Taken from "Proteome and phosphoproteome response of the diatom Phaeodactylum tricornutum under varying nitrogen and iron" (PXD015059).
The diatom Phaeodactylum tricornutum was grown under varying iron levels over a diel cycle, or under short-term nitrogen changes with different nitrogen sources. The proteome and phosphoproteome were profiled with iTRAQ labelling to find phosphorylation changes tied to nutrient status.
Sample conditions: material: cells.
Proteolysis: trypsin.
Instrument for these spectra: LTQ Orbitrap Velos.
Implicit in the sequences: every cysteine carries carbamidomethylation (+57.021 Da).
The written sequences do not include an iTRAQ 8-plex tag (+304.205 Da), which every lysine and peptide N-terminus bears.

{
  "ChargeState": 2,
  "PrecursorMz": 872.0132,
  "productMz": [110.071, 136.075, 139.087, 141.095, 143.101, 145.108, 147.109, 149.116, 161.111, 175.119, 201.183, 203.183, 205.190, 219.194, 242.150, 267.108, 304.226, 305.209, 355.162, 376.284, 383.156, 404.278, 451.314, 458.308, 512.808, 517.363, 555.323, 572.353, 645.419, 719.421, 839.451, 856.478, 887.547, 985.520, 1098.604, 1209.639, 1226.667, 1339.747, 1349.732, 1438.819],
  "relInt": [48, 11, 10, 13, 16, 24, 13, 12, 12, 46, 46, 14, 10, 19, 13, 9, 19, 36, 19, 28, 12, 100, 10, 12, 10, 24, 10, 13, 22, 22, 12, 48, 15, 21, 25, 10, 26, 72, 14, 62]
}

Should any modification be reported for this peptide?
No modification to report.

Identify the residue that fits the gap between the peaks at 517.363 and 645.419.
The step is 128.056; glutamine (Q) has residue mass 128.059 and matches it.

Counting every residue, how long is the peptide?
12 residues.

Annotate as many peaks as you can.
175.119 is y1 +R, 458.308 is y4 +GLI, 572.353 is y5 +N, 719.421 is y6 +F, 856.478 is y7 +H, 985.520 is y8 +E, 1098.604 is y9 +L, 1226.667 is y10 +Q, 1339.747 is y11 +L, 404.278 is b1 +V, 517.363 is b2 +L, 645.419 is b3 +Q, 887.547 is b5 +LE, 512.808 is b6(2+) +H, 555.323 is y5-17, 839.451 is y7-17, 1209.639 is y10-17, 376.284 is a1, 242.150 is int LQ, 267.108 is int EH, 110.071 is H immonium

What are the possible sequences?
VLQLEHFNGLIR - 0.99

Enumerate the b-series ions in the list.
b1, b2, b3, b5 and b6.

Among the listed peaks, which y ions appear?
y1, y4, y5, y6, y7, y8, y9, y10 and y11.

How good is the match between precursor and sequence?
The calculated value is m/z 872.0146, and the resulting error is -1.6 ppm.